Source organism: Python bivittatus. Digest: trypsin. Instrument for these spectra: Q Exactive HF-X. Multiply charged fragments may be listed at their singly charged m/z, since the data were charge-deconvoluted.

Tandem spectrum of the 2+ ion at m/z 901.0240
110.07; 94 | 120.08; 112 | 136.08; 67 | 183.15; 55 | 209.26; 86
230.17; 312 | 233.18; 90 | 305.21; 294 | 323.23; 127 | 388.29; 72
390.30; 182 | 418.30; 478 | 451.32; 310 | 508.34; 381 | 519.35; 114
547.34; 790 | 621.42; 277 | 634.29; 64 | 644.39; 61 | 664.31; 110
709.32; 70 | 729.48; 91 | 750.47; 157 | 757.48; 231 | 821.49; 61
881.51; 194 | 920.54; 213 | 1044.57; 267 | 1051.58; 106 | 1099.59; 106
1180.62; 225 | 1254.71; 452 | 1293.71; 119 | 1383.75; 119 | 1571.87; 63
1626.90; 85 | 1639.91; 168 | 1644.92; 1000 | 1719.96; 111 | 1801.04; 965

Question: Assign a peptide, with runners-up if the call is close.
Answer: (+304.21)-LEPIYMELGK(+304.21)
Match confidence: 0.99
Runners-up: nothing close

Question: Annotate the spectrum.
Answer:
136.08: immonium Y
305.21: tag ion
390.30: a1
418.30: b1
451.32: y1
508.34: y2
519.35: a2
547.34: b2
621.42: y3
634.29: internal PIYME
644.39: b3
729.48: a4
750.47: y4
757.48: b4
881.51: y5
920.54: b5
1044.57: y6
1051.58: b6
1180.62: b7
1254.71: y8
1293.71: b8
1383.75: y9
1801.04: prec

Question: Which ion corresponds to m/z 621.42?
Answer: The peak at m/z 621.42 is assigned to y3, which represents the last 3 residues (LGK), charge 1+.